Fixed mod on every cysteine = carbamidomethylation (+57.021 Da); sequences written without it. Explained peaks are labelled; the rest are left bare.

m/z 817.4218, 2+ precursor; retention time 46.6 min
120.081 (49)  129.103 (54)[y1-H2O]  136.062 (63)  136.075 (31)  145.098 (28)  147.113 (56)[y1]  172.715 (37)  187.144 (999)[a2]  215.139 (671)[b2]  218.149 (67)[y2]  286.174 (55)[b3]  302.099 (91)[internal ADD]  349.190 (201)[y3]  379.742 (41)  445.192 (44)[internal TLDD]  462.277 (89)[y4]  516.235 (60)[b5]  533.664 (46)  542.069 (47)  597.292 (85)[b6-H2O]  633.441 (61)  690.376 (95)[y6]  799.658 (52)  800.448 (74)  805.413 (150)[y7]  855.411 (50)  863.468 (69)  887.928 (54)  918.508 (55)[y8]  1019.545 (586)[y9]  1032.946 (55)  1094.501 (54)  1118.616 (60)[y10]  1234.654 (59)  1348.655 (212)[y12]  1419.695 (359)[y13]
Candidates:
1) TLADDVTLDDLIMAK (0.99)
PTMs: none
Molecular formula: C70H120N16O26S
Theoretical neutral mass: 1632.8280 Da
Error: +0.6 ppm
Explained intensity: 82%
Bond coverage: 11 of 14
Source protein: 26S proteasome regulatory subunit 4 (PSMC1, P62191)
Measured neutral mass: 1632.829 Da
Order not fixed by the main ion series: T1-L2, D10-L11

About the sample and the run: Sample organism: Homo sapiens. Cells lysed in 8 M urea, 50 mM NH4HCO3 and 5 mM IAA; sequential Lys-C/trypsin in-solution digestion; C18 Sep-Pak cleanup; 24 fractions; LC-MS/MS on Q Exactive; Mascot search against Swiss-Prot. Sample details: run type: fraction series; strain: MHCC97H; material: cells; health: hepatocellular carcinoma; method: Q Exactive, data-dependent LC-MS/MS; fraction: fraction 4. Acquired with HCD fragmentation.